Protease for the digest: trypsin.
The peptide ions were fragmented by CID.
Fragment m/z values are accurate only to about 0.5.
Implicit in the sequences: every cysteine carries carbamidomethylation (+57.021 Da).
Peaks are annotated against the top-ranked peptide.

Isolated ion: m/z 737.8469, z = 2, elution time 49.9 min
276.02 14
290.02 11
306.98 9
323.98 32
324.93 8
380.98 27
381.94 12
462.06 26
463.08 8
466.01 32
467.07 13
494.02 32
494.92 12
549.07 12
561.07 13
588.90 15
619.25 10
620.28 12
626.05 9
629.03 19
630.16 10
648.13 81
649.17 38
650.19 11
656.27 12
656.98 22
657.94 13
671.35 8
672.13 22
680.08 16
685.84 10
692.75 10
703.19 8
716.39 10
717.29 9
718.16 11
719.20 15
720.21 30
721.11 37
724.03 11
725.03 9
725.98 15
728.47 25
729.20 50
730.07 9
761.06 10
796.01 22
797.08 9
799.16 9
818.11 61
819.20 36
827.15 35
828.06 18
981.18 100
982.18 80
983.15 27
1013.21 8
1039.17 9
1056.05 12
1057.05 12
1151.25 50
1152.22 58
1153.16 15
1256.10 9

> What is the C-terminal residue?
Lysine (K).

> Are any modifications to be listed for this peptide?
Modifications to report: none.

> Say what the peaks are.
276.02 -> y2; 323.98 -> b2; 380.98 -> b3; 462.06 -> y4; 463.08 -> y4 13C; 466.01 -> a4; 494.02 -> b4; 494.92 -> b4 13C; 561.07 -> y5; 629.03 -> a5; 648.13 -> y6; 649.17 -> y6 13C; 656.27 -> y12++; 656.98 -> b5; 657.94 -> b5 13C; 761.06 -> y7; 818.11 -> y8; 819.20 -> y8 13C; 827.15 -> b7; 828.06 -> b7 13C; 981.18 -> y9; 982.18 -> y9 13C; 1013.21 -> b9; 1151.25 -> y11

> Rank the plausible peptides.
YCGIYGISVGEEK (firm)

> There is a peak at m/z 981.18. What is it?
m/z 981.18 corresponds to y9, i.e. the last 9 residues (YGISVGEEK), charge 1+.